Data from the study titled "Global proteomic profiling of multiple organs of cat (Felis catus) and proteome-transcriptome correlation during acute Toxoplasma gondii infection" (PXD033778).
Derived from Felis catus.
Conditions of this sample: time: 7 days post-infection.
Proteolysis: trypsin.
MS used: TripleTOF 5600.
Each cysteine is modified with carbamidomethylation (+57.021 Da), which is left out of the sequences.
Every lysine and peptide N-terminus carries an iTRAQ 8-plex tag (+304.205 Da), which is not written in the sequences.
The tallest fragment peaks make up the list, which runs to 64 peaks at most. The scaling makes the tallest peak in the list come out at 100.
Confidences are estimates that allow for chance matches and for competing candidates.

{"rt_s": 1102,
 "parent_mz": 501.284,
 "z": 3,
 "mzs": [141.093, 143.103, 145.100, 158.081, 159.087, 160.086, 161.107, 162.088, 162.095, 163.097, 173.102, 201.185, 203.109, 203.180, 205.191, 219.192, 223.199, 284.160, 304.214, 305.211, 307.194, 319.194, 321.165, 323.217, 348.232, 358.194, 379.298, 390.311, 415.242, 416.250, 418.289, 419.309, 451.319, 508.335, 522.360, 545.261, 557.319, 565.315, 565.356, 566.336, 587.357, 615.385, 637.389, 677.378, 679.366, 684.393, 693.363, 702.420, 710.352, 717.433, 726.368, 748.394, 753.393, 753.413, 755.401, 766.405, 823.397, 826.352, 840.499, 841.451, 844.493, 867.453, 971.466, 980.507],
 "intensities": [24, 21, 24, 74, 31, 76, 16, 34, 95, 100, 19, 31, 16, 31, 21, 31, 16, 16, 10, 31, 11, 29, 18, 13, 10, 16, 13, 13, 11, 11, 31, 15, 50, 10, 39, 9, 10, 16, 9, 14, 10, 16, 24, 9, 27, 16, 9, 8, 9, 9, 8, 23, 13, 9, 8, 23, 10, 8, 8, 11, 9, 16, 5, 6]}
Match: IM[Oxidation]GGSVDAK (secure)
PTMs: oxidation on M2
Chemical formula: C50[13C]14H112N16[15N]2O20S
Stretches of unproven order: M2-G4
Annotation: {"cleaved tag": 305.211, "y3^2+": 319.194, "b1": 418.289, "y1": 451.319, "y2": 522.360, "y3": 637.389, "b4": 679.366, "b5-18": 748.394, "b5": 766.405, "b7": 980.507}